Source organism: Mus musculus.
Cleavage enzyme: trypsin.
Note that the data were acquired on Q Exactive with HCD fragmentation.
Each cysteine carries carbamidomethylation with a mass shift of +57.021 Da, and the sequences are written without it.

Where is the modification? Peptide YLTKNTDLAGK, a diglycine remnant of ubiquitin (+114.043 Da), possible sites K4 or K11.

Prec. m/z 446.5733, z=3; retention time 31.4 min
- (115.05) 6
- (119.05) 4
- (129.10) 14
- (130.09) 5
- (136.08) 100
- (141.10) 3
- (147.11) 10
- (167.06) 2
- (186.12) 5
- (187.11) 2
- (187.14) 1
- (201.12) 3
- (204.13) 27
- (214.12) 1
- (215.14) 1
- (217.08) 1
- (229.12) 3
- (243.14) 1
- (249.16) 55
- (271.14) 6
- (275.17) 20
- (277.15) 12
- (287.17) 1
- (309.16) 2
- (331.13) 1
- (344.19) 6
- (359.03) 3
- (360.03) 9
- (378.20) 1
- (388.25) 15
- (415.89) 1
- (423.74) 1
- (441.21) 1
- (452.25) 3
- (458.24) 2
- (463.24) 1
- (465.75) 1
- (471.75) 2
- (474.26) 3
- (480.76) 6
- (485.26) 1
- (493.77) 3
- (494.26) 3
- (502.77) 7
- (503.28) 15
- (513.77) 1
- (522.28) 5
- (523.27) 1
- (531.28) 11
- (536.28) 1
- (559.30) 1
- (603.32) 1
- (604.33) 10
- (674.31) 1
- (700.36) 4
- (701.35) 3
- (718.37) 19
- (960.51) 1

Take y2 at 204.13, y3 at 275.17 and y5 at 503.28: this evidence fits K4 and not K11. K4 carries the modification: YLTK(+114.04)NTDLAGK.

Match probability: 0.99
Ions assigned:
  129.10 y1-H2O
  130.09 y1-NH3
  136.08 Y immonium
  147.11 y1
  186.12 y2-H2O
  187.11 y2-NH3
  187.14 internal LT-CO
  201.12 internal DL-CO
  204.13 y2
  215.14 internal LT
  217.08 internal TD
  229.12 internal DL
  249.16 a2
  275.17 y3
  277.15 b2
  331.13 internal NTD
  344.19 internal TK(+114.04)
  378.20 b3
  388.25 y4
  458.24 internal TK(+114.04)N
  471.75 y8-H2O^2
  480.76 y8^2
  503.28 y5
  522.28 y9-H2O^2
  523.27 b8-H2O^2
  531.28 y9^2
  604.33 y6
  700.36 y7-H2O
  701.35 y7-NH3
  718.37 y7
  960.51 y8